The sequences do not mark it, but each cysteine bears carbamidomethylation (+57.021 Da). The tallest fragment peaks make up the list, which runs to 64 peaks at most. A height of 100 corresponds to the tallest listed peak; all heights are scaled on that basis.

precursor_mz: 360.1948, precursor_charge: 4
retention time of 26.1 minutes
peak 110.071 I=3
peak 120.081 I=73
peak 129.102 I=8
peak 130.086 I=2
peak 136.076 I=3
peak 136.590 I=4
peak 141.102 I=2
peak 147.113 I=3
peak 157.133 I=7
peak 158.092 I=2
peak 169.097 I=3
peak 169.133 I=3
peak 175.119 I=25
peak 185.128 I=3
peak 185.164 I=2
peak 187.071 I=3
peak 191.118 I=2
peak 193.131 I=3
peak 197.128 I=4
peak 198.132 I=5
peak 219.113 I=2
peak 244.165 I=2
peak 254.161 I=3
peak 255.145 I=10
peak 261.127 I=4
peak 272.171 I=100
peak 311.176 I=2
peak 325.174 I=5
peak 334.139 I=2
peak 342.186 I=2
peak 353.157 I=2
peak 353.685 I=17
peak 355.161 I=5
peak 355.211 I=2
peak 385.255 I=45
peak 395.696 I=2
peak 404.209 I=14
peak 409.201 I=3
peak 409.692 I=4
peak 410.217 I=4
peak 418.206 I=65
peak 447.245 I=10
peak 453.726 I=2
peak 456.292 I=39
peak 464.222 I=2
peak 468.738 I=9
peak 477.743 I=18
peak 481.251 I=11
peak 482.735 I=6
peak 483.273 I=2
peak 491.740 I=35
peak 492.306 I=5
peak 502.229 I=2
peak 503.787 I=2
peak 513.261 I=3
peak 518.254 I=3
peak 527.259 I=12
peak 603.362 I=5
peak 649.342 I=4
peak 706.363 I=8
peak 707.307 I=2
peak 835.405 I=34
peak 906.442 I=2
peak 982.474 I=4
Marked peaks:
175.12	y1 +R
272.17	y2 +P
136.59	y2²⁺
385.26	y3 +L
193.13	y3²⁺
456.29	y4 +A
603.36	y5 +F
410.22	b4
481.25	b5 +A
649.34	b7 +PA
325.17	b7²⁺
706.36	b8 +G
353.69	b8²⁺
835.41	b9 +E
418.21	b9²⁺
982.47	b10 +F
491.74	b10²⁺
527.26	b11²⁺ +A
158.09	y1-NH3
254.16	y2-H2O
169.10	b2-NH3
255.15	b3-H2O
464.22	b5-NH3
409.20	b9-H2O²⁺
409.69	b9-NH3²⁺
482.74	b10-H2O²⁺
518.25	b11-H2O²⁺
157.13	internal AL-CO
185.13	internal AL
187.07	internal GE
191.12	internal FA-CO
219.11	internal FA
334.14	internal GEF
353.16	internal GSHA
355.16	internal PAGE
502.23	internal PAGEF
110.07	imm(H)
120.08	imm(F)
Peptide call: KGSHAPAGEFALPR (confidence 0.99)
Mods: none; Molecular formula: C64H100N20O18; Calculated monoisotopic mass: 1436.7524 Da; Mass error: -1.6 ppm; Intensity explained: 83%

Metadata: Experimental condition: run type: standard. How were the ions fragmented? By HCD. No biological sample was used; the peptides were synthesised.